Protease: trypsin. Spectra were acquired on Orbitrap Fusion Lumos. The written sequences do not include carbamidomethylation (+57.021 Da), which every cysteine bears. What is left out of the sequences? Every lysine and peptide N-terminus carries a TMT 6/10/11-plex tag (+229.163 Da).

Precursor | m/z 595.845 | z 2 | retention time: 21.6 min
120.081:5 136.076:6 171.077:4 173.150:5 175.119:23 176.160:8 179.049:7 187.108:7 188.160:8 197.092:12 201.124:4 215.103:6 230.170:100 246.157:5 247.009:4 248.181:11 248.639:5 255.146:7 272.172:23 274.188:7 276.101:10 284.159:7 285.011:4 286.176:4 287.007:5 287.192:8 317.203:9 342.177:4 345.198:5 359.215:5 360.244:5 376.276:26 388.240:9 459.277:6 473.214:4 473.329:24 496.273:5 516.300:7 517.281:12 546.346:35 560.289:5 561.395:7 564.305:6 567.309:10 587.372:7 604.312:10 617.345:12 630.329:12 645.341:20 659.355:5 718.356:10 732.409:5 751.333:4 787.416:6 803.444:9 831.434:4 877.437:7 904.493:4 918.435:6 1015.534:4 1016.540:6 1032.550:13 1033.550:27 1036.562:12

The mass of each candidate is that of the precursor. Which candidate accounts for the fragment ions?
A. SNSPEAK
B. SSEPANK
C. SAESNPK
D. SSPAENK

C
The counts of b and y ions that match are 2 for A, 3 for B, 9 for C and 2 for D.

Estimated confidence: very likely, 95%
Fragment annotation:
| m/z | ion |
|---|---|
| 376.276 | y1+ |
| 473.329 | y2+ |
| 587.372 | y3+ |
| 803.444 | y5+ |
| 317.203 | b1+ |
| 388.240 | b2+ |
| 517.281 | b3+ |
| 604.312 | b4+ |
| 718.356 | b5+ |
| 360.244 | a2+ |
| 230.170 | whole tag |
Probable second peptide in the scan: ESNVQEVR, 2+, precursor 595.32. Ions: y1+ 175.119, y2+ 274.188, b3+ 560.289, b4+ 659.355, b5+ 787.416, y7+ 831.434